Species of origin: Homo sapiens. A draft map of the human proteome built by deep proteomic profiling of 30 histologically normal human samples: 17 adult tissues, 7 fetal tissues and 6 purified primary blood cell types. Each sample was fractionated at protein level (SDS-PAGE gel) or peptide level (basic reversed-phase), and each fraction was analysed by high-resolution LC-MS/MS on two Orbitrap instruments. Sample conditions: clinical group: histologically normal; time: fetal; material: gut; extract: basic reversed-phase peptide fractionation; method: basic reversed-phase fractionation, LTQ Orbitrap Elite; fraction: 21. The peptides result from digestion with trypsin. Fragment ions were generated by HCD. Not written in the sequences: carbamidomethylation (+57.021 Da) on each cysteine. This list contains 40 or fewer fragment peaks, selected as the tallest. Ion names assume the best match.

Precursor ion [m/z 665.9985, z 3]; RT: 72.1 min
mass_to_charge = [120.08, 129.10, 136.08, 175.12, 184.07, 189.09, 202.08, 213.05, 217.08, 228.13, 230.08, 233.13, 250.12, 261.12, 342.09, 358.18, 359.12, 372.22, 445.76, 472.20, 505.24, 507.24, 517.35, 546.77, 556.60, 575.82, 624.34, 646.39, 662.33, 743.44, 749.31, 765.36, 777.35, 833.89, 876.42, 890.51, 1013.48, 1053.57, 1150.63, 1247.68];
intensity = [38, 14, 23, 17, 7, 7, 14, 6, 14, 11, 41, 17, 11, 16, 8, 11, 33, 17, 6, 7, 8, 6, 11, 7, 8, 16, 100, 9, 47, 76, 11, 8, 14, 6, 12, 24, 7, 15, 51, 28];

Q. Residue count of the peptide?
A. Residues: 16.

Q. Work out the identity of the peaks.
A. 175.12 -> y(1), 517.35 -> y(4), 646.39 -> y(5), 743.44 -> y(6), 372.22 -> y(6)(2+), 890.51 -> y(7), 445.76 -> y(7)(2+), 1053.57 -> y(8), 1150.63 -> y(9), 575.82 -> y(9)(2+), 1247.68 -> y(10), 624.34 -> y(10)(2+), 230.08 -> b(2), 359.12 -> b(3), 472.20 -> b(4), 749.31 -> b(6), 213.05 -> b(2)-NH3, 342.09 -> b(3)-NH3, 202.08 -> a(2), 228.13 -> int(LN), 233.13 -> int(YP-CO), 261.12 -> int(YP), 358.18 -> int(YPP), 505.24 -> int(PPYF), 120.08 -> imm. F, 136.08 -> imm. Y

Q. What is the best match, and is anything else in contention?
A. NDELNYPPYFPELTKR
ID confidence: 99%